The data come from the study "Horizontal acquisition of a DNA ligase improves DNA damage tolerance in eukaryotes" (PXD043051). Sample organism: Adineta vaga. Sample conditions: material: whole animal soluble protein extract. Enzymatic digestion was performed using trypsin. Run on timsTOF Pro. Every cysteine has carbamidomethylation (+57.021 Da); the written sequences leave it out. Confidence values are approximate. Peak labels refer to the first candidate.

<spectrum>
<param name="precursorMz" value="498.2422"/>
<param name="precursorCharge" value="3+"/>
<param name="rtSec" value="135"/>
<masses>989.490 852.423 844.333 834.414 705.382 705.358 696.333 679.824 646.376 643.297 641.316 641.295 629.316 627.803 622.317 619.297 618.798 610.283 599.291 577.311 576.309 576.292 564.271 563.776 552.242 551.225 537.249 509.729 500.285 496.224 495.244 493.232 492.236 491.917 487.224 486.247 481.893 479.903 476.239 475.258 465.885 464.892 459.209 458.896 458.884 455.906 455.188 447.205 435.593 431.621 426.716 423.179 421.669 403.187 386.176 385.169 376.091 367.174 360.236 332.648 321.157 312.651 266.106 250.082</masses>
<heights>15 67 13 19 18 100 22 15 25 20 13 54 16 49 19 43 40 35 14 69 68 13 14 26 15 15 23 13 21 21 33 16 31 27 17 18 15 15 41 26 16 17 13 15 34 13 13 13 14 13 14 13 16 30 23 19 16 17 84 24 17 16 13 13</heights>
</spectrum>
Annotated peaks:
- y3, 360.236
- y4, 475.258
- y5, 576.309
- y6, 705.358
- y7, 852.423
- y7++, 426.716
- y8, 989.490
- y8++, 495.244
- y9++, 563.776
- y10++, 627.803
- y11++, 696.333
- b3, 367.174
- b5, 641.295
- b7++, 459.209
- b8++, 509.729
- y7-H2O, 834.414
- y8-H2O++, 486.247
- y10-H2O++, 618.798
- y10-NH3++, 619.297
- b6-NH3++, 386.176
- p-H2O+++, 492.236
- internal HQH, 403.187
Peptide: THQHHFETDGKR 0.99
Mods: none
Chemical formula: C63H93N23O20
Mass error: +5.4 ppm
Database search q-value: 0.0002
Observed mass: 1491.705 Da
Order not fixed by the main ion series: G10-R12